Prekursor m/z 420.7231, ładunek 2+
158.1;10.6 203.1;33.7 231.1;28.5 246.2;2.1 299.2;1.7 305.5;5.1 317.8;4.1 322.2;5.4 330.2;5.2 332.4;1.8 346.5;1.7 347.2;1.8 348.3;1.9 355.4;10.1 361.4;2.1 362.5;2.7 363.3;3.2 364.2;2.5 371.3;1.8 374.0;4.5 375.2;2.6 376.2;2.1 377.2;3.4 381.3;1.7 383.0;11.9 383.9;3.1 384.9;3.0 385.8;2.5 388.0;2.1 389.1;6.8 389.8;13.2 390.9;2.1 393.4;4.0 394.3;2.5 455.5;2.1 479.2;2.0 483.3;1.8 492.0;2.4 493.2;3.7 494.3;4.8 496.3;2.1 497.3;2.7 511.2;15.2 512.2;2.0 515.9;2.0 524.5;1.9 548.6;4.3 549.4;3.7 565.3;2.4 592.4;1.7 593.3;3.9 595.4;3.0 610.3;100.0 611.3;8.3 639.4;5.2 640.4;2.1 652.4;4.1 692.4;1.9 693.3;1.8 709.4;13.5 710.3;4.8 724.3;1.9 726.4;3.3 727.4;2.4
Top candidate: MVVQHNL - 98%
Mods: none; Chemical formula: C36H61N11O10S; Precursor error: -0.8 ppm; Intensity explained: 62%; Bonds covered: 5 of 6
Annotation: 203.1: a2, 231.1: b2, 246.2: y2, 330.2: b3, 355.4: y6^2+ or b6^2+, 383.0: y3, 383.9: y3 M+1, 494.3: y4-NH3, 511.2: y4, 512.2: y4 M+1, 593.3: y5-NH3, 595.4: b5, 610.3: y5, 611.3: y5 M+1, 709.4: y6, 710.3: y6 M+1

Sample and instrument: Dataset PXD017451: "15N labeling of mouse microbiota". Sample conditions: organism: Mus musculus gut microbiota; material: stool; treatment: 15N-labelled diet; mixture: labelled sample plus unlabelled day 0 reference. Digest: trypsin. Data were collected with CID fragmentation on LTQ Orbitrap Elite. Expect fragment mass errors of up to 0.5 m/z.